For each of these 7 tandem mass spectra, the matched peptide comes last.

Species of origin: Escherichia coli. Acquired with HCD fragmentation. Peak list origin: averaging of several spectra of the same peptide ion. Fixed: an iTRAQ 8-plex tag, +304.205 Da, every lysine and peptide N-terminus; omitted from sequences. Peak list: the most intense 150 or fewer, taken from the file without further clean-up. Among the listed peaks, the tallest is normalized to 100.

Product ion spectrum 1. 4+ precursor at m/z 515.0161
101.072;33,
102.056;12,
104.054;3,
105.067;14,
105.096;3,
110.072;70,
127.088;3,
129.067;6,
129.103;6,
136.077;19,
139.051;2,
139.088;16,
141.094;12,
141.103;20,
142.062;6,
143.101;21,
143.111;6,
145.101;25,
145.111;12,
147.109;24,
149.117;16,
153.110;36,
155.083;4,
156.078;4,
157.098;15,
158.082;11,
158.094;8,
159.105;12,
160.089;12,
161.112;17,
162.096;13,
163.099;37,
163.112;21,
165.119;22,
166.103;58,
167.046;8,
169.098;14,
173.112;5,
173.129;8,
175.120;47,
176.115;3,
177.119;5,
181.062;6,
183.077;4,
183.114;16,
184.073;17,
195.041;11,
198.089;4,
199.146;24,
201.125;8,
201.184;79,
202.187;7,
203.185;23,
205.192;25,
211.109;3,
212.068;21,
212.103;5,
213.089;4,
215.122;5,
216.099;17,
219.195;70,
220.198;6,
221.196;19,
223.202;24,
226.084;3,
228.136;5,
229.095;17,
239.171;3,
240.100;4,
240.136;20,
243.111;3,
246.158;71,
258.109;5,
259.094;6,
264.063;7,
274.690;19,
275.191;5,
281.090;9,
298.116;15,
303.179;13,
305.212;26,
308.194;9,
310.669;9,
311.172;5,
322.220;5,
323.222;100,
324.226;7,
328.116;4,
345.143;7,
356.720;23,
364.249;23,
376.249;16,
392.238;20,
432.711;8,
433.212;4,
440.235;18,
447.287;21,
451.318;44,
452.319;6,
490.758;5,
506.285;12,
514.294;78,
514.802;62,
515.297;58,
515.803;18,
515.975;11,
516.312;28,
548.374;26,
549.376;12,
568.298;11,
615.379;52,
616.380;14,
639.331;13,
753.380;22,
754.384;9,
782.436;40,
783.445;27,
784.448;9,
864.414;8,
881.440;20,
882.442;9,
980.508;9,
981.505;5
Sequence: NNSLSQEVQNAQHQR 0.90
Modified residues: only the fixed ones
Labelled peaks:
110.072  immonium H
175.120  y1
101.072  immonium Q
305.212  cleaved tag
753.380  y6
881.440  y7
440.235  y3
303.179  y2
639.331  y5
102.056  immonium E
568.298  y4
882.442  y7 iso1
980.508  y8
754.384  y6 iso1
158.094  y1-NH3
864.414  y7-NH3
432.711  y7-NH3 2+
981.505  y8 iso1
490.758  y8 2+
433.212  y7-NH3 2+ iso1

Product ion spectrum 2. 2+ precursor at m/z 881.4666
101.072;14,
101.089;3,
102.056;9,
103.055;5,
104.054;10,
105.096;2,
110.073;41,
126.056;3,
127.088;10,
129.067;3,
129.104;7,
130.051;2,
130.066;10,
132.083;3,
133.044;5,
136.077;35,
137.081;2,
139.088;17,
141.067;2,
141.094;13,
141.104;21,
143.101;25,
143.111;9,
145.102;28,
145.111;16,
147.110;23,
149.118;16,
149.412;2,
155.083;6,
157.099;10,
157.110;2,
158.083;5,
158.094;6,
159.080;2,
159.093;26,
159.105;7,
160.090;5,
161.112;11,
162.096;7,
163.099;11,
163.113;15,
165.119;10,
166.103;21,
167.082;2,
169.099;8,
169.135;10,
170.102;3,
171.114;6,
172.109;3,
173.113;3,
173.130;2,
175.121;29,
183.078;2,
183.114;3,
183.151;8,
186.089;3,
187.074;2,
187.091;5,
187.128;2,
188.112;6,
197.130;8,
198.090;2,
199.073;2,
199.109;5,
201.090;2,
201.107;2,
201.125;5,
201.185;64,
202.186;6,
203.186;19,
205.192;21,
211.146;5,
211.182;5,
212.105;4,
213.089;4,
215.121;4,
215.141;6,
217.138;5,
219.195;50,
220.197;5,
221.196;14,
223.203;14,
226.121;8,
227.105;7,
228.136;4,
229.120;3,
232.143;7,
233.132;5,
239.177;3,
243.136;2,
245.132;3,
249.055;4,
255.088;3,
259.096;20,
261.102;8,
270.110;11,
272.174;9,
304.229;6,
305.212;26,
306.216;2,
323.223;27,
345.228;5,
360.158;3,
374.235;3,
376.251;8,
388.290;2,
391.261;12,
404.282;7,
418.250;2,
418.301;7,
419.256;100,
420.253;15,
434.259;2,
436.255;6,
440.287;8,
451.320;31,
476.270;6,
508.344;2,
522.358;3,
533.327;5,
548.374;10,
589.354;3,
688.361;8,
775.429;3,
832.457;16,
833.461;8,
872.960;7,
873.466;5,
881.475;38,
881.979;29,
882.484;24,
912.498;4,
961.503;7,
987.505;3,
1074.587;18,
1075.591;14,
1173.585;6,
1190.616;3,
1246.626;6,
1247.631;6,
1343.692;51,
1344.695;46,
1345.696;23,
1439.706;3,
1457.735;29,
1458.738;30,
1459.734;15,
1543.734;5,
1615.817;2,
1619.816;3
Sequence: NPGDIEGWIMLGR 0.99
Modified residues: only the fixed ones
Labelled peaks:
419.256  b1
1343.692  y12
1344.695  y12 iso1
881.475  parent 2+
175.121  y1
881.979  parent 2+ iso1
159.093  immonium W
305.212  cleaved tag
882.484  parent 2+ iso2
1345.696  y12 iso2
1074.587  y9
832.457  y7
420.253  b1 iso1
1075.591  y9 iso1
391.261  a1
270.110  internal-PGD
104.054  immonium M
102.056  immonium E
833.461  y7 iso1
688.361  b4
232.143  y2
872.960  parent-NH3 2+
961.503  y8
1246.626  y11
1173.585  b8
158.094  y1-NH3
476.270  y4
1247.631  y11 iso1
873.466  parent-NH3 2+ iso1
345.228  y3
775.429  y6
987.505  b7
589.354  y5
306.216  cleaved tag iso1
157.110  y1-H2O

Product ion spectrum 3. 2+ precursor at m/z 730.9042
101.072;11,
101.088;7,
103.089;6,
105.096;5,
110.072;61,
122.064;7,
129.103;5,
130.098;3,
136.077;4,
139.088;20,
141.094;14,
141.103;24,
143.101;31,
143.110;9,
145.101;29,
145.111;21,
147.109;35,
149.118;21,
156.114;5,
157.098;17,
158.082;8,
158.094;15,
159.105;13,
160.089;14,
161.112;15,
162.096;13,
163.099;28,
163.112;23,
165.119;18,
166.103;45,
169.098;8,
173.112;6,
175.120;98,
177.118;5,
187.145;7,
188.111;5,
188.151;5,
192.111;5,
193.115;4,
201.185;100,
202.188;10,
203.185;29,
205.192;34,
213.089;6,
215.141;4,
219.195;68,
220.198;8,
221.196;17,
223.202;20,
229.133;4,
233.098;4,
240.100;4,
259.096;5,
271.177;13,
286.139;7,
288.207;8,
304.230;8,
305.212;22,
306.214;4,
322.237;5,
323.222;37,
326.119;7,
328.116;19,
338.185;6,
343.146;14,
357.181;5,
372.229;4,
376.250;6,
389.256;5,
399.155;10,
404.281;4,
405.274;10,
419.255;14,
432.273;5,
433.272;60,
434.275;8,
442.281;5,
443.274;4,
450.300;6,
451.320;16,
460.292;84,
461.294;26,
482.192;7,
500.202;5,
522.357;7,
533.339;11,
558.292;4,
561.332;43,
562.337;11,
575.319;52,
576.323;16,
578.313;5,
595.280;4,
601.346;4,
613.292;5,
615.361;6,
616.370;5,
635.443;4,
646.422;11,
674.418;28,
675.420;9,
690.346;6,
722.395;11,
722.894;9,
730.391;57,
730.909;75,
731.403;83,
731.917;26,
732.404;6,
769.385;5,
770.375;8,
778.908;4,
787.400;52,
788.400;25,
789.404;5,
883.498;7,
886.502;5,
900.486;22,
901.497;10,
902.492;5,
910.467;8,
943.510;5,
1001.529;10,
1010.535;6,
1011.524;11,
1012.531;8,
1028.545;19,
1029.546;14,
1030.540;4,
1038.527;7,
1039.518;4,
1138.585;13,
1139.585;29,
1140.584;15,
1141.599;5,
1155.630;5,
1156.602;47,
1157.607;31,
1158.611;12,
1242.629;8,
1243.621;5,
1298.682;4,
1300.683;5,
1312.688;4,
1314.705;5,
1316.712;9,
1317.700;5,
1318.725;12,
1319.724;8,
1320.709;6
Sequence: QQLPDDATLR 0.99
Modified residues: only the fixed ones
Labelled peaks:
175.120  y1
460.292  y4
731.403  parent 2+ iso1
730.909  parent 2+
433.272  b1
787.400  y7
575.319  y5
561.332  b2
674.418  b3
461.294  y4 iso1
731.917  parent 2+ iso2
788.400  y7 iso1
305.212  cleaved tag
900.486  y8
1028.545  y9
328.116  internal-PDD
576.323  y5 iso1
158.094  y1-NH3
1029.546  y9 iso1
271.177  y2-NH3
722.395  parent-NH3 2+
562.337  b2 iso1
1011.524  y9-NH3
101.072  immonium Q
533.339  a2
646.422  a3
399.155  internal-PDDA
1001.529  b6
901.497  y8 iso1
675.420  b3 iso1
722.894  parent-NH3 2+ iso1
1012.531  y9-NH3 iso1
434.275  b1 iso1
770.375  y7-NH3
288.207  y2
1010.535  y9-H2O
690.346  y6
886.502  b5
500.202  internal-PDDAT
769.385  y7-H2O
442.281  y4-H2O
789.404  y7 iso2
902.492  y8 iso2
613.292  internal-PDDATL
389.256  y3
306.214  cleaved tag iso1
372.229  y3-NH3
1030.540  y9 iso2
558.292  y5-NH3

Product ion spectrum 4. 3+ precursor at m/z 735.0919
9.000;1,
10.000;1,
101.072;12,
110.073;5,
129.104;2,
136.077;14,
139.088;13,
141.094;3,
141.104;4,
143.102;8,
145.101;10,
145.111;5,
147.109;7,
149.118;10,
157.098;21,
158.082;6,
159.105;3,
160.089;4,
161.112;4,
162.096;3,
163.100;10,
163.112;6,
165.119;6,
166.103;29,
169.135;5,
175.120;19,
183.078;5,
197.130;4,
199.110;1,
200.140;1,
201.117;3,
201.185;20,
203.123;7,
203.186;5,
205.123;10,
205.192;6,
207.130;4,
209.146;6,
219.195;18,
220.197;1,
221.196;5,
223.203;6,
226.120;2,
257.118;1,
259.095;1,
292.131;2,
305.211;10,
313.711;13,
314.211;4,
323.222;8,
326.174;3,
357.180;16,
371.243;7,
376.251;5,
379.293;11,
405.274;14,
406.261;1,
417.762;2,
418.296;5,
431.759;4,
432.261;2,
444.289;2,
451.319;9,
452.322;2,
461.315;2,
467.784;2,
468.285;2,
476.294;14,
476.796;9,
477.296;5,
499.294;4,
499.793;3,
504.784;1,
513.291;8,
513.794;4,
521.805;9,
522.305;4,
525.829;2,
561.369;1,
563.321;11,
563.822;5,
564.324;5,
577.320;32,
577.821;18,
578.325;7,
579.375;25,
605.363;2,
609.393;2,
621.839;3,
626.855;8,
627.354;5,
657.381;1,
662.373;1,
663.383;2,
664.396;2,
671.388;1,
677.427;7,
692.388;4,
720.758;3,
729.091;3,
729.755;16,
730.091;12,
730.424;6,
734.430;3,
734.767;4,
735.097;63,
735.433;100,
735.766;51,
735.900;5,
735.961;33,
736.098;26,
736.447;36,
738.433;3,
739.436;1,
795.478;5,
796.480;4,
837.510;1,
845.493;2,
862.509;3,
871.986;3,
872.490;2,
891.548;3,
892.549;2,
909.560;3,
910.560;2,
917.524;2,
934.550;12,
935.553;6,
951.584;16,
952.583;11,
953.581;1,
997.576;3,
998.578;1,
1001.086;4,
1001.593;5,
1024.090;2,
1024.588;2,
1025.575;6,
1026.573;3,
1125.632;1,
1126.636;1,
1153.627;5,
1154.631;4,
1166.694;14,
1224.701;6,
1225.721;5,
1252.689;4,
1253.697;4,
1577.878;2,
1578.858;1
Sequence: RVGGSTYQVPVEVRPVR 0.99
Modified residues: only the fixed ones
Labelled peaks:
735.433  parent 3+ iso1
735.097  parent 3+
735.766  parent 3+ iso2
577.320  b8 2+
736.098  parent 3+ iso3
175.120  y1
577.821  b8 2+ iso1
951.584  y8
136.077  immonium Y
476.294  y8 2+
313.711  y5 2+
934.550  y8-NH3
101.072  immonium Q
952.583  y8 iso1
305.211  cleaved tag
476.796  y8 2+ iso1
626.855  b9 2+
513.291  b7 2+
578.325  b8 2+ iso2
371.243  y3
1025.575  b7
935.553  y8-NH3 iso1
1153.627  b8
477.296  y8 2+ iso2
627.354  b9 2+ iso1
431.759  b6 2+
314.211  y5 2+ iso1
513.794  b7 2+ iso1
1154.631  b8 iso1
871.986  y16 2+
997.576  a7
326.174  internal-PVE
862.509  b6
729.091  parent-H2O 3+
1026.573  b7 iso1
738.433  y6-NH3
872.490  y16 2+ iso1
432.261  b6 2+ iso1
461.315  b1
609.393  y5-NH3
467.784  y8-NH3 2+
468.285  y8-NH3 2+ iso1
1577.878  b12
525.829  y9 2+
1125.632  a8
1126.636  a8 iso1
953.581  y8 iso2
739.436  y6-NH3 iso1
1578.858  b12 iso1
998.578  a7 iso1
671.388  y11 2+

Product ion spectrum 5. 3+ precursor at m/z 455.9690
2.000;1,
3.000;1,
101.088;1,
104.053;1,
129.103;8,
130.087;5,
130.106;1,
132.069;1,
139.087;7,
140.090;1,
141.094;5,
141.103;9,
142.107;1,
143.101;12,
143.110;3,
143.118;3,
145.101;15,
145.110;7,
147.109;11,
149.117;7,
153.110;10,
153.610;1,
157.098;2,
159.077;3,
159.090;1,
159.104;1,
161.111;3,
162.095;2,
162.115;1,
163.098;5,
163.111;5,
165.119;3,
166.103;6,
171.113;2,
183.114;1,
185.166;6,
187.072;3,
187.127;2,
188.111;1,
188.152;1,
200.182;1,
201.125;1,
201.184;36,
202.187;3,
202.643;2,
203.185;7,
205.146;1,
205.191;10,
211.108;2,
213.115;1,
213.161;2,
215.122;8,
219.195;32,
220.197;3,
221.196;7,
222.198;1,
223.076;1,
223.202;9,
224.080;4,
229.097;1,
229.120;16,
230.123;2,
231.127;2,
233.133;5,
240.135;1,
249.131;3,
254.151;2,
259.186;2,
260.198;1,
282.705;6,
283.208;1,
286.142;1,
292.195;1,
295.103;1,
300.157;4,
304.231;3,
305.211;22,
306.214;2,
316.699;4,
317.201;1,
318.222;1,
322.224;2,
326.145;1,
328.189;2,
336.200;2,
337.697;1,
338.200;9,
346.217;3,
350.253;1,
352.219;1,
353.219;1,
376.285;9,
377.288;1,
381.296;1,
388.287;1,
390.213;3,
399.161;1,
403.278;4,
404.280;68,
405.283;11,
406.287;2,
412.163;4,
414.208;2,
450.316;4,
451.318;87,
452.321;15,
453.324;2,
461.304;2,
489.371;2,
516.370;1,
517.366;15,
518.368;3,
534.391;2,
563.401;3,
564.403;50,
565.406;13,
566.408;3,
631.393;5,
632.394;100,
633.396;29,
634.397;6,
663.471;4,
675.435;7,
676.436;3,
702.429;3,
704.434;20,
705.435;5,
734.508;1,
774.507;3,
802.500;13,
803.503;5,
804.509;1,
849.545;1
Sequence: VLDAVLK 0.99
Modified residues: only the fixed ones
Labelled peaks:
632.394  b3
451.318  y1
404.280  b1
564.403  y2
633.396  b3 iso1
305.211  cleaved tag
229.120  internal-LD
517.366  b2
452.321  y1 iso1
802.500  b5
565.406  y2 iso1
405.283  b1 iso1
376.285  a1
634.397  b3 iso2
185.166  internal-VL-CO
282.705  y2 2+
803.503  b5 iso1
663.471  y3
300.157  internal-LDA
187.072  internal-DA
143.118  internal-AV-CO
159.077  internal-DA-CO
774.507  a5
566.408  y2 iso2
518.368  b2 iso1
213.161  internal-VL
453.324  y1 iso2
230.123  internal-LD iso1
306.214  cleaved tag iso1
406.287  b1 iso2
489.371  a2
171.113  internal-AV
377.288  a1 iso1
283.208  y2 2+ iso1
201.125  internal-LD-CO
804.509  b5 iso2
734.508  y4
286.142  internal-DAV

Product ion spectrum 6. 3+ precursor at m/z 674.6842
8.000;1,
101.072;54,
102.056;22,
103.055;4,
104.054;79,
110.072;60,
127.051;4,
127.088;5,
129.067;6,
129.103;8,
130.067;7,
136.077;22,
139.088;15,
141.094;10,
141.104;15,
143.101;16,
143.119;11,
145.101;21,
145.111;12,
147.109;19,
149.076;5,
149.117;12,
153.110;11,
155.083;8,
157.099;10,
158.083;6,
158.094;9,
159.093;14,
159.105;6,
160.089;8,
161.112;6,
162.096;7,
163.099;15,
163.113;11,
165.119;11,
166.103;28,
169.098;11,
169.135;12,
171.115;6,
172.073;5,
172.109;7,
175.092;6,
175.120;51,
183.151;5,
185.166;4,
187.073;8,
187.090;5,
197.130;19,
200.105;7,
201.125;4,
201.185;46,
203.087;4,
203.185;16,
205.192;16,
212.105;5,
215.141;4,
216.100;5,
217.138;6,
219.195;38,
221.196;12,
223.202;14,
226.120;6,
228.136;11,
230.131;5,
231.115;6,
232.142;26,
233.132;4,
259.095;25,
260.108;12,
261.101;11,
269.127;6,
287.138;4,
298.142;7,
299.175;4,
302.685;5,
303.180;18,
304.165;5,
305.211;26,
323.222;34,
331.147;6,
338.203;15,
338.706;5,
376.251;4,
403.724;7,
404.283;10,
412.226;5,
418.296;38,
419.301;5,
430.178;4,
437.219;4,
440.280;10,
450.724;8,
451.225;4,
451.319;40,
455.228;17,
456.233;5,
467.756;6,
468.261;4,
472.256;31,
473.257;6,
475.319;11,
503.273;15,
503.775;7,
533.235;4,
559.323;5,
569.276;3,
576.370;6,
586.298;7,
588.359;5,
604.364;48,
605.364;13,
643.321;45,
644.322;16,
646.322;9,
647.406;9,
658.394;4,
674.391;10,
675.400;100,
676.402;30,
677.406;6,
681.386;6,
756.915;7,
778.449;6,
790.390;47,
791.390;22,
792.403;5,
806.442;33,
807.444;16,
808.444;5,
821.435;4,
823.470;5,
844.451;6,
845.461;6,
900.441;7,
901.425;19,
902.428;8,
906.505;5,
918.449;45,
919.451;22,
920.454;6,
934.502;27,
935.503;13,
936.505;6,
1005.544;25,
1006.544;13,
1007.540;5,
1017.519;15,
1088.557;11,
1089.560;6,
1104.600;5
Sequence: LGEAMQAVQFGNPAER 0.99
Modified residues: only the fixed ones
Labelled peaks:
104.054  immonium M
101.072  immonium Q
175.120  y1
604.364  b3
790.390  y7
643.321  y6
918.449  y8
418.296  b1
806.442  b5
472.256  y4
934.502  b6
305.211  cleaved tag
1005.544  b7
791.390  y7 iso1
919.451  y8 iso1
102.056  immonium E
901.425  y8-NH3
455.228  y4-NH3
644.322  y6 iso1
807.444  b5 iso1
1017.519  y9
605.364  b3 iso1
1006.544  b7 iso1
935.503  b6 iso1
475.319  b2
1088.557  y10
158.094  y1-NH3
450.724  y8-H2O 2+
902.428  y8-NH3 iso1
586.298  y5
298.142  internal-PAE
900.441  y8-H2O
473.257  y4 iso1
778.449  a5
920.454  y8 iso2
1089.560  y10 iso1
269.127  internal-GNP
936.505  b6 iso2
331.147  internal-AMQ
576.370  a3
419.301  b1 iso1
1104.600  b8
792.403  y7 iso2
1007.540  b7 iso2
456.233  y4-NH3 iso1
906.505  a6
304.165  y2
808.444  b5 iso2
451.225  y8-H2O 2+ iso1
287.138  y2-NH3
299.175  internal-QAV
569.276  y5-NH3

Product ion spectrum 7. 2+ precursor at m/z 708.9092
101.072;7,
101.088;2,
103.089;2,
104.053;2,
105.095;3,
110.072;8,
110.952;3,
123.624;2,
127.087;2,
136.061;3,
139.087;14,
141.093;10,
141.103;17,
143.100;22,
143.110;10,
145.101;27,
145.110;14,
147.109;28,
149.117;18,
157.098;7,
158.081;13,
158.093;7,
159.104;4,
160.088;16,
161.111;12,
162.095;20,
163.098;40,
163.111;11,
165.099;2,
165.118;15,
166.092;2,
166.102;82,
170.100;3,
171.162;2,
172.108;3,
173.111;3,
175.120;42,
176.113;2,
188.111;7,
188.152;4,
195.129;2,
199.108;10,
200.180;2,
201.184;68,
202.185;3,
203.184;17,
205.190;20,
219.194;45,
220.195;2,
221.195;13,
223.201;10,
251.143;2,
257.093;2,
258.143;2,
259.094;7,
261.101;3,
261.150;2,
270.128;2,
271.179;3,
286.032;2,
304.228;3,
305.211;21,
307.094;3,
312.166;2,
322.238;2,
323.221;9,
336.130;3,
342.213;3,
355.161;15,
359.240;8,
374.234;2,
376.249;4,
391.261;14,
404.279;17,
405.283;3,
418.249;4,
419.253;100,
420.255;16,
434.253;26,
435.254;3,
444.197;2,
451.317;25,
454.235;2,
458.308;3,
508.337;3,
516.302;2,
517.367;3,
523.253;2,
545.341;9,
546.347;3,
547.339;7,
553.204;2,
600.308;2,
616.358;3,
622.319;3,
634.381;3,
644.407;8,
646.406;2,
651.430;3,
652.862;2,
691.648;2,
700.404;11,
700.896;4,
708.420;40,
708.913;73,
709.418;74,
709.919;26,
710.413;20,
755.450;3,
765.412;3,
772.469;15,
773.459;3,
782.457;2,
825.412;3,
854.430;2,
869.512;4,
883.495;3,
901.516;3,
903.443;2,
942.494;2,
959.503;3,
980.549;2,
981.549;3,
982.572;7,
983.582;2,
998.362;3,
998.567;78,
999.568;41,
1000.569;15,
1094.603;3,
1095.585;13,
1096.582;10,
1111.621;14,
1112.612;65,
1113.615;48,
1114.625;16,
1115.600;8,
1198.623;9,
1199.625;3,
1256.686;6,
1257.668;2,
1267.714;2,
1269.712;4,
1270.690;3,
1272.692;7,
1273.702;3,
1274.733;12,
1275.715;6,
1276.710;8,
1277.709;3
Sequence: NPEQVSVALR 0.99
Modified residues: only the fixed ones
Labelled peaks:
419.253  b1
998.567  y9
709.418  parent 2+ iso1
708.913  parent 2+
175.120  y1
999.568  y9 iso1
709.919  parent 2+ iso2
305.211  cleaved tag
710.413  parent 2+ iso3
420.255  b1 iso1
772.469  y7
1000.569  y9 iso2
355.161  internal-PEQ
391.261  a1
1111.621  b8-H2O
700.404  parent-NH3 2+
545.341  y5
644.407  y6
359.240  y3
158.093  y1-NH3
101.072  immonium Q
700.896  parent-NH3 2+ iso1
901.516  y8
773.459  y7 iso1
981.549  y9-NH3
342.213  y3-NH3
458.308  y4
546.347  y5 iso1
883.495  y8-H2O
959.503  b6
755.450  y7-NH3
271.179  y2-NH3
258.143  internal-SVA
516.302  b2
454.235  internal-PEQV
942.494  b6-NH3
980.549  y9-H2O